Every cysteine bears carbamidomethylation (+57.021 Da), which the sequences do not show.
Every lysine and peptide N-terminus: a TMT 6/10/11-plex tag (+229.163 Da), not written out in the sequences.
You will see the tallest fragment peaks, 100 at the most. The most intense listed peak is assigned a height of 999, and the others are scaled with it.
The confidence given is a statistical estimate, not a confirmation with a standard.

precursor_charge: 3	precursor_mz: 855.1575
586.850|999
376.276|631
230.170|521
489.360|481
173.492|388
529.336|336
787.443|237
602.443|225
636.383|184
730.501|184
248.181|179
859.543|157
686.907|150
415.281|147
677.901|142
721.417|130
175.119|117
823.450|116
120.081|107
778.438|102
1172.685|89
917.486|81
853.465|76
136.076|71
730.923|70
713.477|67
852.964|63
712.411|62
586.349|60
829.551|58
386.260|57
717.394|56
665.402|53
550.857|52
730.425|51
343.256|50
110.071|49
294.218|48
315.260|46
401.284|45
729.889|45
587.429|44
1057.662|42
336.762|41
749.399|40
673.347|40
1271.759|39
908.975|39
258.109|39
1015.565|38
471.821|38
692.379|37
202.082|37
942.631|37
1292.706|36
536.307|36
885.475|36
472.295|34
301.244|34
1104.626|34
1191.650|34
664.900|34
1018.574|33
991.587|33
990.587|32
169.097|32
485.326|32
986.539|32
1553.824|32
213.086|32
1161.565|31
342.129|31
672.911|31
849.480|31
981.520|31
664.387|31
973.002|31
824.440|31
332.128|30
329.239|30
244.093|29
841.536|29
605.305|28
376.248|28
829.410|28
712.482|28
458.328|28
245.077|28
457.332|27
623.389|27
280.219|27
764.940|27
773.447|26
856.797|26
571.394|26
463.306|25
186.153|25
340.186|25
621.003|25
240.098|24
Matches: {"KLELDDVTSNMEQIIK": 0.99}
Modifications: only the fixed ones
Formula: C104[13C]12H198N23[15N]3O35S
Precursor error: -1.6 ppm
Matched intensity: 68%
Cleavages seen: 14 of 15
Observed mass: 2562.451 Da
Specificity: one end was not made by the enzyme
Peaks accounted for: int SN (202.082); tag ion (230.170); int EQ-H2O (240.098); int EQ (258.109); b1²⁺ (294.218); y1 (376.276); b3²⁺ (415.281); b4-NH3²⁺ (463.306); b4²⁺ (471.821); y2 (489.360); b5²⁺ (529.336); b6²⁺ (586.850); b1 (587.429); y3 (602.443); b7²⁺ (636.383); b8-H2O²⁺ (677.901); b8²⁺ (686.907); y4-NH3 (713.477); b9-H2O²⁺ (721.417); b9²⁺ (730.425); y4 (730.501); b9²⁺ isotope (730.923); b10-H2O²⁺ (778.438); b10²⁺ (787.443); b3 (829.551); y5-H2O (841.536); precursor-NH3³⁺ (849.480); b11²⁺ (852.964); b11²⁺ isotope (853.465); y5 (859.543); b12-NH3²⁺ (908.975); b12²⁺ (917.486); b4 (942.631); b13-NH3²⁺ (973.002); b13²⁺ (981.520); y6 (990.587); y6 isotope (991.587); b5 (1057.662); y7 (1104.626); b6 (1172.685); y8 (1191.650); b7 (1271.759); y9 (1292.706)

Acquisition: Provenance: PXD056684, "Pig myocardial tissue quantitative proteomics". organism=Sus scrofa domesticus. Sample details: strain: Large White; material: myocardial tissue. Protease for the digest: trypsin. MS instrument: Orbitrap Fusion | fragmentation: HCD.